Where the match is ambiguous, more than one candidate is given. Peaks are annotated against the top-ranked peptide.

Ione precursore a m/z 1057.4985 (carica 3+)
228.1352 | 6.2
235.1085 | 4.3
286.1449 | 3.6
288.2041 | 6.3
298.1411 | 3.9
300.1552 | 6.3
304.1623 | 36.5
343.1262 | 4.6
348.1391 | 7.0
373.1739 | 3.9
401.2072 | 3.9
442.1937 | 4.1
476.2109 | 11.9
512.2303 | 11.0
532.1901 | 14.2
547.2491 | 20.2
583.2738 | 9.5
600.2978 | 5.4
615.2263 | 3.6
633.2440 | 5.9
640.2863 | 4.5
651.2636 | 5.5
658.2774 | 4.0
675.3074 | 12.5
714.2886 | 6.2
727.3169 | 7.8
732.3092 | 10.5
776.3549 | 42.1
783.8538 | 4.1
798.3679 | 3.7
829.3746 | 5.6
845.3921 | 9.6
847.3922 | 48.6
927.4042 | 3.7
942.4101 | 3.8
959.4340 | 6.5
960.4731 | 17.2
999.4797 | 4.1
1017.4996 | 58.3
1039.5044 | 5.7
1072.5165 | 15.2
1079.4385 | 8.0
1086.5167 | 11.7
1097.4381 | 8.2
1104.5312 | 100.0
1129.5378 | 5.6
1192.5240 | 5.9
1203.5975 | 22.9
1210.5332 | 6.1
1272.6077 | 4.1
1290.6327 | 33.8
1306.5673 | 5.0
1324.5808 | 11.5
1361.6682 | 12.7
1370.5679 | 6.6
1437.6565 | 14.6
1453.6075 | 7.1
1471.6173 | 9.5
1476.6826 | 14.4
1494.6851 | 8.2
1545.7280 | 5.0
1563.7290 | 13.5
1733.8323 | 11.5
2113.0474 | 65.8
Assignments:
1104.53  y11
1017.50  y10
847.39  y8
776.35  y7
304.16  y2
1290.63  y13
1203.60  y12
547.25  y5
960.47  y9
1437.66  b13
1476.68  y15
532.19  int PGMMD
1563.73  y16
1361.67  y14
675.31  y6
476.21  y4
1086.52  y11-18
1733.83  y18
1324.58  b12
1494.69  b14
1079.44  b10-18
348.14  b3-18
228.14  int LN
1210.53  b11
1192.52  b11-18
829.37  y8-18
651.26  b6
1306.57  b12-18
1545.73  y16-18
235.11  b2
999.48  y10-18
658.28  y6-17
373.17  int GLSD
Interpretation: FSMPGMMDTVLNIGLSDASVSGLATQAGDER
Confidence: very high, 99%
Could also be: none found
Calculated mass: 3169.4730 Da
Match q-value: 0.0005
Protein match: Pyruvate, phosphate dikinase (ppdK, A0ABY3Z840)
Precursor neutral mass: 3169.474 Da

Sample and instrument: Sample source (organism): Streptomyces rimosus subsp. rimosus. Experimental condition: material: cells. Digestion of the proteins employed trypsin. The instrument used was Q Exactive HF. The software merged each recognised isotope cluster into one peak at charge 1.